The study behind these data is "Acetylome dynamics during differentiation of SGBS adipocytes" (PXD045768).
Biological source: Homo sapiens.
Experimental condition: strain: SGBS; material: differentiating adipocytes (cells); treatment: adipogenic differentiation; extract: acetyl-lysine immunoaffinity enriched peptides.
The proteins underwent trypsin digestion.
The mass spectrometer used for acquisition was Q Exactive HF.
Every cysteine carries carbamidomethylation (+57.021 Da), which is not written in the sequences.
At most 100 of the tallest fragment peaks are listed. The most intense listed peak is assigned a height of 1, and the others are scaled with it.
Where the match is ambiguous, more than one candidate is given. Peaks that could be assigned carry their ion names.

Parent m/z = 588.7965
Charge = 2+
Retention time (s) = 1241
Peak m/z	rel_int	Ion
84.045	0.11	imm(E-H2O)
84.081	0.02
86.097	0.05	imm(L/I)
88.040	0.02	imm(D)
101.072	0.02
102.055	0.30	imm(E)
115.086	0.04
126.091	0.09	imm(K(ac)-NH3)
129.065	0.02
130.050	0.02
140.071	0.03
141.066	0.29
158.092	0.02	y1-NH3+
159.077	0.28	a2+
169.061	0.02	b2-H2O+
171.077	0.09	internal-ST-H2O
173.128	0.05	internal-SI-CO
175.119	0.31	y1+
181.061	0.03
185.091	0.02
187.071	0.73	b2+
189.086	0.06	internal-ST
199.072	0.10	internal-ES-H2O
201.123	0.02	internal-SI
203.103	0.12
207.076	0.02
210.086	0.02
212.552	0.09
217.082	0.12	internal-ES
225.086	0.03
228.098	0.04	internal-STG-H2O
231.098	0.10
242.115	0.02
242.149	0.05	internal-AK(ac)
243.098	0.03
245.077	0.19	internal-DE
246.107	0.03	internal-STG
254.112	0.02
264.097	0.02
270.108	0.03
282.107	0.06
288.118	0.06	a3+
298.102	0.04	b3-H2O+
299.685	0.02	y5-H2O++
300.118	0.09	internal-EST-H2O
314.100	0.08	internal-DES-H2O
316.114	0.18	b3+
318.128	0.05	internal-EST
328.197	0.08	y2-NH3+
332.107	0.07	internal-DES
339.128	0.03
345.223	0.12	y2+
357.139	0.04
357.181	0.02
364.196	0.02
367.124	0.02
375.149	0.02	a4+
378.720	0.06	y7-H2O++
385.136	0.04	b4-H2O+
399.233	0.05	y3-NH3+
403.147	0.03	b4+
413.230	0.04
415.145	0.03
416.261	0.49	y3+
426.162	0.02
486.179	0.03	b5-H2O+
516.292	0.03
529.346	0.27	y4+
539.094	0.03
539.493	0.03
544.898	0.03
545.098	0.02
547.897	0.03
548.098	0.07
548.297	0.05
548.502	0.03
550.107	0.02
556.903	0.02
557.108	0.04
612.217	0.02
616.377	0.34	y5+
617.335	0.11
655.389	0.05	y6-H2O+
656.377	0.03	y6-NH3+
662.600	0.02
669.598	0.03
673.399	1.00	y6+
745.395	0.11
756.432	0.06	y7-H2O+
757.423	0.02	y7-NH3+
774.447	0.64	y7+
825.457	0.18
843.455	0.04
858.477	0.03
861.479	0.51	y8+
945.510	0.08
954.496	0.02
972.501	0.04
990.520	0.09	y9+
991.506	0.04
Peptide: ADESTGSIAK(ac)R 0.99
Chemical formula: C47H81N15O20 | Monoisotopic mass: 1175.5782 Da | Precursor mass error: +0.2 ppm | Explained intensity: 75% | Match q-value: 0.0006 | Taxon: Homo sapiens | Cleavage: one end was not made by the enzyme | Order taken from the database: A1-D2